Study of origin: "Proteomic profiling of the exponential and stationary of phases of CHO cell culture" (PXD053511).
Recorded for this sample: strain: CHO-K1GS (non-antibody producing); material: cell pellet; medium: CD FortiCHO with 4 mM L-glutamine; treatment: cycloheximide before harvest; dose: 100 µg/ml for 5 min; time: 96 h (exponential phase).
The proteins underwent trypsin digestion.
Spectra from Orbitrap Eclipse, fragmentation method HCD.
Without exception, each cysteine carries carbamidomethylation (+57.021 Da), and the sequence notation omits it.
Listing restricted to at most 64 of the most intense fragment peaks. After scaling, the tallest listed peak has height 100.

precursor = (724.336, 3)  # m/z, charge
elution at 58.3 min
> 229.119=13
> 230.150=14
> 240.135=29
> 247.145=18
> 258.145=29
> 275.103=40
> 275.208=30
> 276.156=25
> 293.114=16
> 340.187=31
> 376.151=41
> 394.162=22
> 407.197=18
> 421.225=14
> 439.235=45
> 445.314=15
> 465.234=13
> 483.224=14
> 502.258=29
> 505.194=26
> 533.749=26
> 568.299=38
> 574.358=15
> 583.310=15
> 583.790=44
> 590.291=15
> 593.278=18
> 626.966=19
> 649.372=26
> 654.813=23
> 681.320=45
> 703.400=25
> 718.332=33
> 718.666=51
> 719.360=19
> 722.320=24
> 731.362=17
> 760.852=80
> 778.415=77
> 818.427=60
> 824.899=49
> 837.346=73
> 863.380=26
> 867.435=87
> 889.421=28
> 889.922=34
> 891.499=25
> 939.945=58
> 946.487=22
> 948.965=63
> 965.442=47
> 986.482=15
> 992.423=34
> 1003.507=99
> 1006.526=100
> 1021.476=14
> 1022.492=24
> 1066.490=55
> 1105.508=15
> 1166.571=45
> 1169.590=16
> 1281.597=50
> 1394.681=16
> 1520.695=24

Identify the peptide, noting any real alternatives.
(+42.01)-SYTEKPDEITKDEWMEK (prob. 0.99)

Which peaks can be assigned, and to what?
- 276.156: y2
- 407.197: y3
- 593.278: y4
- 722.320: y5
- 837.346: y6
- 965.442: y7
- 483.224: y7++
- 1066.490: y8
- 533.749: y8++
- 590.291: y9++
- 654.813: y10++
- 1520.695: y12
- 760.852: y12++
- 824.899: y13++
- 889.421: y14++
- 939.945: y15++
- 626.966: y15+++
- 1021.476: y16++
- 681.320: y16+++
- 293.114: b2
- 394.162: b3
- 863.380: b7
- 992.423: b8
- 1105.508: b9
- 258.145: y2-H2O
- 275.103: b2-H2O
- 376.151: b3-H2O
- 505.194: b4-H2O
- 718.332: precursor-H2O+++
- 718.666: precursor-NH3+++
- 230.150: internal-TK
- 889.922: y14++ iso1